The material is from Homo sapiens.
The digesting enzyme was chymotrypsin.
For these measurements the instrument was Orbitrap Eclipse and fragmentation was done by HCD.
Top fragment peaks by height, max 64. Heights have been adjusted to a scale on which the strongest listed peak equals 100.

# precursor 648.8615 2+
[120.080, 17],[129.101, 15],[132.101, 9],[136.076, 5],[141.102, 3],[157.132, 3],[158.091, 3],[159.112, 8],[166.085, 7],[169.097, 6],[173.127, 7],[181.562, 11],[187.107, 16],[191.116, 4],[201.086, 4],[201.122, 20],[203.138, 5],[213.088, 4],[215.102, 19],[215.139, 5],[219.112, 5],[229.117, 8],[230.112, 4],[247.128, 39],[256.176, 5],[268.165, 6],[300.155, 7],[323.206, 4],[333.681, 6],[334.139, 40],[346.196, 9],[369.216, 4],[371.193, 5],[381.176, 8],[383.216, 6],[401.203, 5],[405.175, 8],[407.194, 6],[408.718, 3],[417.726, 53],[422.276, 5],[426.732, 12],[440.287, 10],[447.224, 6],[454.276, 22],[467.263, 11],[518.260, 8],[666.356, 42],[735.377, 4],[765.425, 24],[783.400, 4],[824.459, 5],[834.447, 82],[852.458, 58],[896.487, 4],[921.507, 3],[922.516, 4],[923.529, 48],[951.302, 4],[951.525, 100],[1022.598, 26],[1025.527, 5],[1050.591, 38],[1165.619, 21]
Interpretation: RVPTPDVSVVDL (prob. 0.99)
Elemental formula: C57H97N15O19
Calculated monoisotopic mass: 1295.7085 Da
Mass error: -0.1 ppm
Organism: Homo sapiens
Marked peaks:
| m/z | ion |
|---|---|
| 132.101 | y1 |
| 159.112 | int VS-CO |
| 169.097 | int VS-H2O |
| 187.107 | int VS |
| 213.088 | int PD |
| 215.102 | int DV |
| 229.117 | y2-H2O |
| 247.128 | y2 |
| 256.176 | b2 |
| 333.681 | b6++ |
| 346.196 | y3 |
| 383.216 | b7++ |
| 401.203 | int DVSV |
| 417.726 | b8-H2O++ |
| 426.732 | b8++ |
| 454.276 | b4 |
| 467.263 | b9-H2O++ |
| 666.356 | b6 |
| 765.425 | b7 |
| 824.459 | a8 |
| 834.447 | b8-H2O |
| 852.458 | b8 |
| 923.529 | a9 |
| 951.525 | b9 |
| 1022.598 | a10 |
| 1050.591 | b10 |
| 1165.619 | b11 |